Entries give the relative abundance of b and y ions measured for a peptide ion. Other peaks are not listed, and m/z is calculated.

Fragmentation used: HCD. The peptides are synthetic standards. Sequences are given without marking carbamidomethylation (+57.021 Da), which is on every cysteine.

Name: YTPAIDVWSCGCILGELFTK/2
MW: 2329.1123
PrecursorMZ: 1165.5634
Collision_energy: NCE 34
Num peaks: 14
147.113 248 y1
248.160 327 y2
265.118 183 b2
395.229 557 y3
433.208 303 b4
508.313 532 y4
694.377 597 y6
807.461 447 y7
1137.597 392 y10
1297.628 529 y11
1384.660 999 y12
1570.739 889 y13
1669.808 266 y14
1784.835 405 y15

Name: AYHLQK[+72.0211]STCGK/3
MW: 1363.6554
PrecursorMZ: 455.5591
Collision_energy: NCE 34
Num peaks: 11
147.113 119 y1
204.134 389 y2
235.108 15 b2
243.129 4 b4^2+
307.158 5 b5^2+
372.167 999 b3
440.713 9 y7^2+
465.213 5 y4
485.251 372 b4
613.309 371 b5
813.425 39 b6

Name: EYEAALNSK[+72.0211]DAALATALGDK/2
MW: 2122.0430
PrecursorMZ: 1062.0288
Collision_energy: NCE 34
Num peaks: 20
147.113 296 y1
262.140 195 y2
293.113 678 b2
319.161 840 y3
422.156 470 b3
432.245 770 y4
493.193 341 b4
503.282 661 y5
564.230 306 b5
604.330 880 y6
675.367 999 y7
788.451 616 y8
859.488 440 y9
930.525 514 y10
1045.552 664 y11
1245.668 352 y12
1332.701 495 y13
1446.743 581 y14
1559.828 297 y15
1630.865 108 y16

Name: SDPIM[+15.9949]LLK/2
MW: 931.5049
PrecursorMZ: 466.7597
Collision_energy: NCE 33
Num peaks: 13
147.113 261 y1
203.066 358 b2
260.197 110 y2
300.119 22 b3
317.204 11 y5^2+
365.730 999 y6^2+
373.281 103 y3
423.244 13 y7^2+
520.316 310 y4
560.238 12 b5
633.400 339 y5
673.323 11 b6
730.453 517 y6

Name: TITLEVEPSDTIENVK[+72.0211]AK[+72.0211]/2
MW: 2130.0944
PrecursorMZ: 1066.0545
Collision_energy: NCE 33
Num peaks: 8
215.139 503 b2
316.187 322 b3
558.313 120 b5
908.465 310 y15^2+
1046.573 118 y8
1345.685 999 y11
1474.727 379 y12
1573.796 124 y13

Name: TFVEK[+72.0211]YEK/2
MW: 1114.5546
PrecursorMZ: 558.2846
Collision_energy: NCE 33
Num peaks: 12
147.113 155 y1
249.123 397 b2
276.155 64 y2
348.192 29 b3
434.227 16 y6^2+
439.219 219 y3
477.234 11 b4
507.761 14 y7^2+
639.335 262 y4
768.377 469 y5
867.446 999 y6
1014.514 90 y7

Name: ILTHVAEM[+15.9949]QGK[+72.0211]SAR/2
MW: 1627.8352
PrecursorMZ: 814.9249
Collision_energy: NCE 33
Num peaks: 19
175.119 158 y1
227.175 202 b2
333.188 155 y3
465.282 500 b4
533.304 63 y4
564.350 392 b5
590.326 115 y5
635.388 102 b6
651.317 552 y11^2+
701.841 312 y12^2+
718.384 177 y6
764.430 124 b7
865.420 126 y7
994.462 268 y8
1039.524 76 b9
1065.499 999 y9
1164.568 601 y10
1301.627 142 y11
1402.674 138 y12

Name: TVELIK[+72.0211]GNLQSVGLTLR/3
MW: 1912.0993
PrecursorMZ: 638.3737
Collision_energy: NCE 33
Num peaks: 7
175.119 262 y1
201.123 133 b2
288.203 38 y2
330.166 144 b3
443.250 83 b4
502.335 36 y4
745.457 999 y7

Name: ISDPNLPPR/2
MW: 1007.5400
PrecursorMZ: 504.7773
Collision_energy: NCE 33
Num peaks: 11
175.119 353 y1
201.123 999 b2
272.172 83 y2
316.150 12 b3
347.206 50 y6^2+
369.224 135 y3
482.309 35 y4
527.246 12 b5
596.352 48 y5
693.404 228 y6
808.431 51 y7

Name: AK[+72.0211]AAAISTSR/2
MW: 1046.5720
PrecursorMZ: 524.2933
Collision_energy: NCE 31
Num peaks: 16
175.119 279 y1
262.151 229 y2
272.160 679 b2
282.161 12 y5^2+
343.198 316 b3
363.199 68 y3
388.717 4 y8^2+
414.235 50 b4
450.231 149 y4
488.775 7 y9^2+
563.315 159 y5
598.356 7 b6
634.352 313 y6
705.389 447 y7
776.426 999 y8
976.542 11 y9

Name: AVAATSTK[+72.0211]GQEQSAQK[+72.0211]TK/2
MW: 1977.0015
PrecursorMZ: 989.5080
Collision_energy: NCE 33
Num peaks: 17
147.113 40 y1
171.113 274 b2
242.150 406 b3
248.160 126 y2
313.187 140 b4
448.277 285 y3
576.335 144 y4
647.372 143 y5
734.404 304 y6
862.463 123 y7
991.505 288 y8
1119.564 158 y9
1176.585 999 y10
1376.702 369 y11
1477.749 271 y12
1564.781 197 y13
1665.829 182 y14

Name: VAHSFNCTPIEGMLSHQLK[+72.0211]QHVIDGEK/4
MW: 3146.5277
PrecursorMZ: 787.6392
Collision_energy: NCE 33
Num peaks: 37
147.113 228 y1
171.113 159 b2
308.172 339 b3
328.661 59 b6^2+
333.177 516 y3
395.204 119 b4
399.211 25 y7^2+
448.204 323 y4
530.946 63 y13^3+
542.272 121 b5
561.288 330 y5
563.299 39 y9^2+
631.328 66 y16^3+
656.315 361 b6
660.356 249 y6
674.342 52 y17^3+
683.870 52 y11^2+
744.388 269 y19^3+
752.399 238 y12^2+
795.915 301 y13^2+
797.415 244 y7
822.879 31 b15^2+
830.067 64 b21^3+
852.457 187 y14^2+
917.978 81 y15^2+
925.474 149 y8
946.488 653 y16^2+
1011.010 768 y17^2+
1067.552 276 y18^2+
1116.078 999 y19^2+
1125.590 220 y9
1166.602 74 y20^2+
1238.674 223 y10
1244.597 77 b21^2+
1366.733 202 y11
1503.791 93 y12
1590.823 82 y13